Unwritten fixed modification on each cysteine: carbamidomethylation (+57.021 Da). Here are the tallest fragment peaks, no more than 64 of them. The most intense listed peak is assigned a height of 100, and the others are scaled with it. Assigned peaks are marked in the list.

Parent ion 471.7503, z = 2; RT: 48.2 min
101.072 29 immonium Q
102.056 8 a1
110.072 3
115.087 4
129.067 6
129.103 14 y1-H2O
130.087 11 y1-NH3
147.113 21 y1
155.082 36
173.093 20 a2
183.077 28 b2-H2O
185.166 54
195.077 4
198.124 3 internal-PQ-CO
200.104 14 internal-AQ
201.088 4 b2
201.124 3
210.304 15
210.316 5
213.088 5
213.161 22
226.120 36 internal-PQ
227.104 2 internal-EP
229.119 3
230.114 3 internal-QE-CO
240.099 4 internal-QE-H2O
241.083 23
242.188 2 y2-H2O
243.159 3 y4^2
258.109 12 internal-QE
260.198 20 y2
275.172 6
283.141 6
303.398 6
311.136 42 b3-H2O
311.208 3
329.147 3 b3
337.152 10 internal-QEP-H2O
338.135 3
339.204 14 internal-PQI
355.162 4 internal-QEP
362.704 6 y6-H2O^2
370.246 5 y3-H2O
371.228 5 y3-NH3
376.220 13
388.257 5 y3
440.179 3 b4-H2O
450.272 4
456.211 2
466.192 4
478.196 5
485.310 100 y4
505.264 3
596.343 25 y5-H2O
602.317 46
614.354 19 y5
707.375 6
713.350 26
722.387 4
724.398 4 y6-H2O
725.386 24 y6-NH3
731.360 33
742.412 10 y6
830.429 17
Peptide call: EAQEPQIK
Confidence: confident, 99%
Molecular formula: C40H67N11O15 | Calculated monoisotopic mass: 941.4818 Da | Precursor error: +4.5 ppm | Matched intensity: 58% | Backbone bonds with an ion: 6 of 7 | Measured neutral mass: 941.486 Da

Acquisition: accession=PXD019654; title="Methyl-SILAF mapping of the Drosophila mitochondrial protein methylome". Organism(s): Drosophila melanogaster. Digest: trypsin. Spectra were acquired by HCD fragmentation.